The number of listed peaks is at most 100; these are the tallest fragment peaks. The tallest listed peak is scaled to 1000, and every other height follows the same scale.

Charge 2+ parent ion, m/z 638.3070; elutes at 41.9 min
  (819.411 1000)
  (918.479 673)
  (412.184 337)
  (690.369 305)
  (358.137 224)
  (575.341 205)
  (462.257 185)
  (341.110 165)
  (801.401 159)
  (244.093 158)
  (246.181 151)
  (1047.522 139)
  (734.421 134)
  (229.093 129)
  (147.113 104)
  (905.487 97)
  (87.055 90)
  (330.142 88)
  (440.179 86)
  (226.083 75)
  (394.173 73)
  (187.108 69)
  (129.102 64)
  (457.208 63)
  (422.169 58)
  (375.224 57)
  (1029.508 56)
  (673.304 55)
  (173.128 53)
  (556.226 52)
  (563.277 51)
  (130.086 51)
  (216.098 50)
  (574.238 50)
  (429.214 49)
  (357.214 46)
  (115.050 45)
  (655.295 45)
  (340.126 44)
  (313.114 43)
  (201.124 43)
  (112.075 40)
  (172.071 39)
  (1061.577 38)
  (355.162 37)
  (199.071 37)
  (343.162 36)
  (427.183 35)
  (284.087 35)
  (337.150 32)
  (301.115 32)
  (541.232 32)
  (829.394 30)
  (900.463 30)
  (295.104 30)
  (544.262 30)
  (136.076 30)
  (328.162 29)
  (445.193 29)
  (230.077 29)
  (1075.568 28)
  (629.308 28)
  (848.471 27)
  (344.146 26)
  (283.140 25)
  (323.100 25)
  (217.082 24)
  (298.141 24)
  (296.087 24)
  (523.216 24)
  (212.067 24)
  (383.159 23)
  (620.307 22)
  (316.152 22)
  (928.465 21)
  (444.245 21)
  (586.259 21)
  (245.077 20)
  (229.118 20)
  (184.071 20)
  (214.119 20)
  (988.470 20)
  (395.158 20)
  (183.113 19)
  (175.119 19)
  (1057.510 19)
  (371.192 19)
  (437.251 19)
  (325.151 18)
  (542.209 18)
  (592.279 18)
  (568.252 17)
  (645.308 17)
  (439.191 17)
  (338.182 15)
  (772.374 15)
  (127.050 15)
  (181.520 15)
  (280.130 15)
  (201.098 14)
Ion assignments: 147.113 is y(1) +K; 246.181 is y(2) +V; 375.224 is y(3) +E; 462.257 is y(4) +S; 575.341 is y(5) +L; 690.369 is y(6) +D; 819.411 is y(7) +E; 918.479 is y(8) +V; 1047.522 is y(9) +E; 115.050 is b(2) +GG; 229.093 is b(3) +N; 358.137 is b(4) +E; 457.208 is b(5) +V; 129.102 is y(1)-H2O; 130.086 is y(1)-NH3; 357.214 is y(3)-H2O; 444.245 is y(4)-H2O; 801.401 is y(7)-H2O; 900.463 is y(8)-H2O; 1029.508 is y(9)-H2O; 212.067 is b(3)-NH3; 340.126 is b(4)-H2O; 341.110 is b(4)-NH3; 439.191 is b(5)-H2O; 440.179 is b(5)-NH3; 87.055 is a(2); 201.098 is a(3); 330.142 is a(4); 629.308 is precursor-H2O^2; 172.071 is internal GN; 173.128 is internal LS-CO; 183.113 is internal LS-H2O; 199.071 is internal SE-H2O; 201.124 is internal LS; 216.098 is internal NE-CO; 217.082 is internal SE; 226.083 is internal NE-H2O; 229.118 is internal EV; 244.093 is internal NE; 245.077 is internal ED; 298.141 is internal DLS-H2O; 301.115 is internal GNE; 316.152 is internal DLS; 325.151 is internal NEV-H2O; 343.162 is internal NEV; 344.146 is internal VED; 445.193 is internal EDLS
First choice: GGNEVEDLSEVK (secure)
Theoretical neutral mass: 1274.5990 Da; Error: +0.3 ppm; Cleavages seen: 10 of 11; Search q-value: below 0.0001; Protein match: Embryo defective 1703 (KIW84_045466, A0A9D4XNW4); Taxon: Pisum sativum; Measured neutral mass: 1274.599 Da

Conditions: Sample organism: Lathyrus oleraceus. Sample details: material: chloroplast membrane fraction; extract: sucrose gradient membrane fraction, in-gel tryptic digest. The digest was prepared with trypsin. The instrument used was Orbitrap Eclipse.